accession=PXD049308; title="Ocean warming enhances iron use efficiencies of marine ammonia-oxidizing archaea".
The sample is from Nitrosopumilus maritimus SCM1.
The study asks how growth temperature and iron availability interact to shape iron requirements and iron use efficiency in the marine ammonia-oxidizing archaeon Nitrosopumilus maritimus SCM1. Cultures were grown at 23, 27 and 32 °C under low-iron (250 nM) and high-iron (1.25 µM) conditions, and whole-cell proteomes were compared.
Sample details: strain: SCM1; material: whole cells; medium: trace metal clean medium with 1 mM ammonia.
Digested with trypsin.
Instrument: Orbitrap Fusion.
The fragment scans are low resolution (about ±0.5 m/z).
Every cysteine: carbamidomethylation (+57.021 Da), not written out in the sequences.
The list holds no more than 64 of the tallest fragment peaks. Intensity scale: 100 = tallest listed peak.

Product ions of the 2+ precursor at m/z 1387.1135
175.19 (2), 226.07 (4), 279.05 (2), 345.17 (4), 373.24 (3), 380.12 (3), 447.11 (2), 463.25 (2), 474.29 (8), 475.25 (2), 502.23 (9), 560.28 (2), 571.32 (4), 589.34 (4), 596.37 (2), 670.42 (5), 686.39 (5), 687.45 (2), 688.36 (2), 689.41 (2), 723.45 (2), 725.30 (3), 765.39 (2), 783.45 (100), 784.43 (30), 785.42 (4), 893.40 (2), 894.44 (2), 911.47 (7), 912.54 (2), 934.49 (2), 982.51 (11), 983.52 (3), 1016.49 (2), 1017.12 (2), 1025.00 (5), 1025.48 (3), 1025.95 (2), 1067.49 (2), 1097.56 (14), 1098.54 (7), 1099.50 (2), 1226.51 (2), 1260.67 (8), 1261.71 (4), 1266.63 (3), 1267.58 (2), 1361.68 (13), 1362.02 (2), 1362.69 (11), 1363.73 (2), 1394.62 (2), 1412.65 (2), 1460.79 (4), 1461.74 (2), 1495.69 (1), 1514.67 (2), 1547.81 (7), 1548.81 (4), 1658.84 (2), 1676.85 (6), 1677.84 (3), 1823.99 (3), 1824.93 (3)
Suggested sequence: DYTTDEPQFESVTYDAQPPDEGLR
Estimated confidence: very strong
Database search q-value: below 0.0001 | From protein: Sulfurtransferase (Nmar_0441, A9A5D8) | Position in protein: 125-148 | Organism: Nitrosopumilus maritimus | Measured neutral mass: 2772.212 Da | Residues whose order the peaks leave open: D1-T3, T4-E6, P7-Q8, F9-E10, Y14-D15, G22-L23
Explained peaks:
175.19: y1
345.17: y3
474.29: y4
589.34: y5
686.39: y6
783.45: y7
911.47: y8
982.51: y9
1260.67: y11
1361.68: y12
1460.79: y13
1547.81: y14
1823.99: y16
1025.00: y18^2
380.12: b3
725.30: b6
1226.51: b10
1412.65: b12
571.32: y5-18
894.44: y8-17
463.25: b4-18
1394.62: b12-18
1495.69: b13-18
1097.56: y10 or b9
475.25: y4 13C
687.45: y6 13C
784.43: y7 13C
983.52: y9 13C
1261.71: y11 13C
1461.74: y13 13C
1548.81: y14 13C
1824.93: y16 13C